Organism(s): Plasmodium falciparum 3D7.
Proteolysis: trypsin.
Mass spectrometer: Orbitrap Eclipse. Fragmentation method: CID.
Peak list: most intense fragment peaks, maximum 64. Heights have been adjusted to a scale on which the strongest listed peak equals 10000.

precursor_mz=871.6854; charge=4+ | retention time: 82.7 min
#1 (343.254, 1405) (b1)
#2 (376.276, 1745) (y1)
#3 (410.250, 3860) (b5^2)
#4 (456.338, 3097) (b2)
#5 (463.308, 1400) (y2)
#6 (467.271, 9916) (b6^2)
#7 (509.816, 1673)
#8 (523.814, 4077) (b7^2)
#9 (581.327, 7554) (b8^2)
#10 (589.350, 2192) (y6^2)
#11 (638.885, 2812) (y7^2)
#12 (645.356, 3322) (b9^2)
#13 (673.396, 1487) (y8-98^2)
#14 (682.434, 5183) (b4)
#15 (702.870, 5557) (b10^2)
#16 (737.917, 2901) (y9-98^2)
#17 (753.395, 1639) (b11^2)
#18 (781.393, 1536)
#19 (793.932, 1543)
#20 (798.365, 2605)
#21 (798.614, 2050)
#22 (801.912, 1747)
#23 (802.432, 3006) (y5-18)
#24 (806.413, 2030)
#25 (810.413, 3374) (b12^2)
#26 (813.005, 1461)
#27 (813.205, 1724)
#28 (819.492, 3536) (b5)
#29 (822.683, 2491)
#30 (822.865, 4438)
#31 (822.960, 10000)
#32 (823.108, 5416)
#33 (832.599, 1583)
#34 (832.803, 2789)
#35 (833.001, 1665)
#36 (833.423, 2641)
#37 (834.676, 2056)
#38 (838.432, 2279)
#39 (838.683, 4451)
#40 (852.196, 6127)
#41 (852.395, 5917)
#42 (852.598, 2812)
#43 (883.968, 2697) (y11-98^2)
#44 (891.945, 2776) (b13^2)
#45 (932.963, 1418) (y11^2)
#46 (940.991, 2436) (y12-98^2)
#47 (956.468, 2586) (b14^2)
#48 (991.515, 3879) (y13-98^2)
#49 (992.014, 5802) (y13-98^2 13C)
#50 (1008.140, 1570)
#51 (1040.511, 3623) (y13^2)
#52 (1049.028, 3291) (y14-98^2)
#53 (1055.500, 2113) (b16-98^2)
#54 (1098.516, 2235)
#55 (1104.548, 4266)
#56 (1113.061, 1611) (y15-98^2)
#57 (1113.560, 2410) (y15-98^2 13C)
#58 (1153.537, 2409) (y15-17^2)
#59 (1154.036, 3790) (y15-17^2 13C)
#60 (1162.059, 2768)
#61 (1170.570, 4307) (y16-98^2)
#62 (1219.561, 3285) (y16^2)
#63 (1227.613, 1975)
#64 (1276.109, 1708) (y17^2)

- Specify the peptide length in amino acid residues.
  23 residues in total.

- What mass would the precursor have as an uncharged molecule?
  The calculation (m/z − 1.00728) × 4 returns 3482.712 Da.

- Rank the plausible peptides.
  (+229.16)-ILPEHNIDQDTNYEES(+79.97)VK(+229.16)NENSK(+229.16)
Confidence: confident, 98%
Alternative assignments: none in contention

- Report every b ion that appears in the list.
  b1, b2, b4, b5, b6, b7, b8, b9, b10, b11, b12, b13 and b14.

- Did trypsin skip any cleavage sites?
  Yes; the enzyme missed 1, after K18.

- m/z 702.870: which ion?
  Peak at m/z 702.870, assigned b10^2: the first 10 residues (ILPEHNIDQD), charge 2+.

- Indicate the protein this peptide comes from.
  Triose or hexose phosphate/phosphate translocator, putative (PF3D7_1218400, Q8I5M4), residues 119 to 141.